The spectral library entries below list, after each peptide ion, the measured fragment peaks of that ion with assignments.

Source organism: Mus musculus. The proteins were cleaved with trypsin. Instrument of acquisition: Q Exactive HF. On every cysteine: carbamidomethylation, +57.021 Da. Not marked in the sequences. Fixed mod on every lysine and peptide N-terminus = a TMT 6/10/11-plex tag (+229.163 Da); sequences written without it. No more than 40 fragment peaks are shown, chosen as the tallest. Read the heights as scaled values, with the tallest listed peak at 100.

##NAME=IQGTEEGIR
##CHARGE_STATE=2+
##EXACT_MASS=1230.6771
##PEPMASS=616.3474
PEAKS
(102.056 12) [imm E]  (110.072 5)  (112.087 8) [imm R-17]
(115.087 6)  (116.071 7)  (143.118 10) [internal GI-28]
(158.093 18) [y1-17]  (171.113 5) [internal GI]  (173.150 5)
(175.119 56) [y1]  (186.153 5)  (188.160 7)
(230.171 100) [whole tag]  (271.177 5) [y2-17]  (315.260 27) [a1]
(328.198 7) [y3-17]  (343.255 24) [b1]  (345.224 36) [y3]
(376.276 6)  (471.314 15) [b2]  (474.268 19) [y4]
(484.265 5)  (528.336 8) [b3]  (601.388 7) [a4]
(629.382 13) [b4]  (730.431 8) [a5]  (758.426 21) [b5]
(761.380 11) [y7]  (859.474 5) [a6]  (871.428 6) [y8-18]
(872.414 10) [y8-17]  (887.469 13) [b6]  (889.439 15) [y8]
(944.490 26) [b7]  (1002.524 9)  (1057.540 6)
(1059.547 6)  (1073.561 13)  (1074.561 30)
(1077.569 25)
Assignment confidence: very strong

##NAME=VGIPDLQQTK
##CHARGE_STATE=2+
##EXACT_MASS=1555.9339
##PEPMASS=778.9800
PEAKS
(101.072 5) [imm Q]  (102.056 4)  (110.072 23)
(120.081 8)  (136.076 6)  (173.129 4)
(173.150 4)  (175.119 9)  (176.160 6)
(186.153 4)  (188.160 8)  (213.087 7) [internal PD]
(230.170 100) [whole tag]  (273.212 4)  (301.244 20) [a1]
(329.239 23) [b1]  (343.254 4)  (345.198 3)
(359.213 3)  (376.276 25) [y1]  (386.260 32) [b2]
(443.282 3)  (471.350 17) [a3]  (477.325 8) [y2]
(492.302 7)  (499.345 15) [b3]  (563.340 4)
(571.341 13)  (605.383 6) [y3]  (684.425 6)
(711.426 10) [b5]  (733.442 4) [y4]  (741.446 4)
(761.401 4)  (810.470 5)  (828.478 10)
(846.526 6) [y5]  (927.550 4)  (992.522 4)
(1058.607 13) [y7]
Assignment confidence: very strong

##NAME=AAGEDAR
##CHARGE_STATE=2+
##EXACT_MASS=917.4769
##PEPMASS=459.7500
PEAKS
(102.056 4) [imm E]  (110.072 32)  (112.088 8) [imm R-17]
(113.072 3)  (114.067 8)  (115.087 5)
(116.071 8)  (136.076 3)  (158.093 17) [y1-17]
(173.150 4)  (175.119 42) [y1]  (186.153 5)
(188.160 3)  (190.054 4)  (221.104 4)
(229.130 13) [y2-17]  (230.170 50) [whole tag]  (246.156 100) [y2]
(273.213 13) [a1]  (300.688 3)  (301.207 15) [b1]
(344.251 4) [a2]  (345.197 11)  (361.184 5) [y3]
(372.244 6) [b2]  (373.136 3) [internal AGED]  (376.276 13)
(429.267 12) [b3]  (463.308 16)  (530.315 5) [a4]
(558.309 14) [b4]  (585.357 3)  (601.354 6)
(672.328 4)  (673.337 32) [b5]  (746.346 3)
(760.358 4)  (761.360 5)  (763.368 6)
(764.367 12)
Assignment confidence: strong